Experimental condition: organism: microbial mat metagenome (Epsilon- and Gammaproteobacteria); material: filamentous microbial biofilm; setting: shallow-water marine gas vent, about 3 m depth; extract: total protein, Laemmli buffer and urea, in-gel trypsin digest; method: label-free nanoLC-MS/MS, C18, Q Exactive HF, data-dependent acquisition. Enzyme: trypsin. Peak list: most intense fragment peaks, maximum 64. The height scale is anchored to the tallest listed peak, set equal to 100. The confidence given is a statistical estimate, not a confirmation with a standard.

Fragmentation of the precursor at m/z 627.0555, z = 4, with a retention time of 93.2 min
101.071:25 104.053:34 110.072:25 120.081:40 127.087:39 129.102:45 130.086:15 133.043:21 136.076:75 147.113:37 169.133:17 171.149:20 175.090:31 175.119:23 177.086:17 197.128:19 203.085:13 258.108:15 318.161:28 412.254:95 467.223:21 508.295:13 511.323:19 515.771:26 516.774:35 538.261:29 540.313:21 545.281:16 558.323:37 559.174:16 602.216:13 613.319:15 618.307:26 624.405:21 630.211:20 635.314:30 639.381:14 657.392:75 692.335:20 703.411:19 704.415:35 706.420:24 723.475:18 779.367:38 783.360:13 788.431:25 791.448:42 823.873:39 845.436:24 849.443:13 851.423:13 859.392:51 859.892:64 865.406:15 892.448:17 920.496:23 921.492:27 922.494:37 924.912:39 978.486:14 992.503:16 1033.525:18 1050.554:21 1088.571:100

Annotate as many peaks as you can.
175.119: y1, 467.223: y3, 538.261: y4, 635.314: y5, 318.161: y5(2+), 692.335: y6, 779.367: y7, 892.448: y8, 1088.571: y10, 613.319: y11(2+), 823.873: y14(2+), 859.392: y15(2+), 924.912: y16(2+), 558.323: b6, 657.392: b7, 788.431: b8, 540.313: b6-H2O, 639.381: b7-H2O, 169.133: internal-PV-CO, 175.090: internal-MA-CO, 197.128: internal-PV, 203.085: internal-MA, 559.174: internal-C(cam)C(cam)TH, 104.053: immonium M, 110.072: immonium H, 133.043: immonium C(cam), 136.076: immonium Y, 859.892: y15(2+) isotope

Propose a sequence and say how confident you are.
KLGATSVMAC(cam)C(cam)THPVLSGPAYER
Probability: 0.99
Also possible: none